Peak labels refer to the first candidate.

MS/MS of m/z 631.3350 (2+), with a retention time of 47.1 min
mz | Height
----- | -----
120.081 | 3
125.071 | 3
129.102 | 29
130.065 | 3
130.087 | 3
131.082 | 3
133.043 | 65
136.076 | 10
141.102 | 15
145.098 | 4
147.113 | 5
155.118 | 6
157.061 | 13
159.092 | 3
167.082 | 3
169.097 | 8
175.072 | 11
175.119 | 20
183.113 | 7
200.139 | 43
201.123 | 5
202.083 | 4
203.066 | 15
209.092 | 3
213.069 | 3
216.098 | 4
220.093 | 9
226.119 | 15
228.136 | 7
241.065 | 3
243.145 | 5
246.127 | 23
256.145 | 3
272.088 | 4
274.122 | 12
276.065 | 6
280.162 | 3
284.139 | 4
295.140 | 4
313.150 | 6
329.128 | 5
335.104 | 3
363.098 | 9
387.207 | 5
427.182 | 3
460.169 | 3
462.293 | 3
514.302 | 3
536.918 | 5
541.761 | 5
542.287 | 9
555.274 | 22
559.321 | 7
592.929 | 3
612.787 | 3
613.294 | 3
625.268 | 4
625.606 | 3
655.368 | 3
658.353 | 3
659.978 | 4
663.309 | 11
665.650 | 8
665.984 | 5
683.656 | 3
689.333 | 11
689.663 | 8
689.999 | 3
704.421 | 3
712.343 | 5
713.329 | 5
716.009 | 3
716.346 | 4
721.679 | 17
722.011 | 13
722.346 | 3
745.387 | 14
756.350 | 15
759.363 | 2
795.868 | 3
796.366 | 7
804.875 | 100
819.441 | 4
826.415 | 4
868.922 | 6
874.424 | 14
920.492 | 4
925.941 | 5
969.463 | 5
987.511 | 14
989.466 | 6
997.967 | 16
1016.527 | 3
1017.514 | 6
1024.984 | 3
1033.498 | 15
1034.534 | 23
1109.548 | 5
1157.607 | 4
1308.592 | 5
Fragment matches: a2 = 200.139, y1-H2O = 129.102, y9 = 1034.534, b2 = 228.136, y9-NH3 = 1017.514, y1 = 147.113, y7 = 819.441, y8 = 920.492, y6 = 704.421, y1-NH3 = 130.087, y9-H2O = 1016.527, y4 = 462.293
Peptide candidates: {"NINTDEITTLK": "90%"}
Mods: none | Molecular formula: C53H92N14O21 | Monoisotopic mass: 1260.6561 Da | Precursor error: -0.6 ppm | Explained intensity: 15% | Source protein: Apolipoprotein A-I (LOC127362115, A0A8P4GDQ8) | Position in protein: 225-235 | Observed mass: 1260.655 Da | Termini: one end was not made by the enzyme | Order taken from the database: N1-I2, E6-I7, T8-L10

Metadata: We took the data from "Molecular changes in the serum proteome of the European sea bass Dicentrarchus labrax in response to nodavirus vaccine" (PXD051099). Sampled organism(s): Dicentrarchus labrax. Sample details: material: blood serum. The peptides result from digestion with trypsin. Acquisition instrument: Orbitrap Exploris 480.